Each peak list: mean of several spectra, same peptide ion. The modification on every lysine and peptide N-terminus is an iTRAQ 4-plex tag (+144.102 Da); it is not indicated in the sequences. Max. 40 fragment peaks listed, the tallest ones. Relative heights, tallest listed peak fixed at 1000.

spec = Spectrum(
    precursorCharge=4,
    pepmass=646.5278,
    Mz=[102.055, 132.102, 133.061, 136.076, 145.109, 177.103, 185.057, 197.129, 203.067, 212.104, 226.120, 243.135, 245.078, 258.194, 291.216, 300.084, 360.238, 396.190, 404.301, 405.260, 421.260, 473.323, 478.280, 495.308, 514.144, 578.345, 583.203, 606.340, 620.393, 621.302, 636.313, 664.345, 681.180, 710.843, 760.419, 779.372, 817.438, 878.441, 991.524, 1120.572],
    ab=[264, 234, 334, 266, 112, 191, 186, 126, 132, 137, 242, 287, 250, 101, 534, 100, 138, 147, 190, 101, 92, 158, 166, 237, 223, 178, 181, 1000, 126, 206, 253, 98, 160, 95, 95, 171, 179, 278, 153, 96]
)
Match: LYGQPGGPS[+79.9663]PQPSGDEDVDSDEL (70%); else LYGQPGGPSPQPSGDEDVDS[+79.9663]DEL (15%); else LYGQPGGPSPQPS[+79.9663]GDEDVDSDEL (10%)
Peak identities (first sequence):
132.10: y1
258.19: b1
421.26: b2
478.28: b3
606.34: b4
760.42: b6
817.44: b7
243.14: y2-H2O
578.35: a4
212.10: internal PGG
102.06: immonium E
136.08: immonium Y
145.11: intact tag

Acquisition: In terms of species, the sample is from Plasmodium falciparum. Fragmentation: HCD.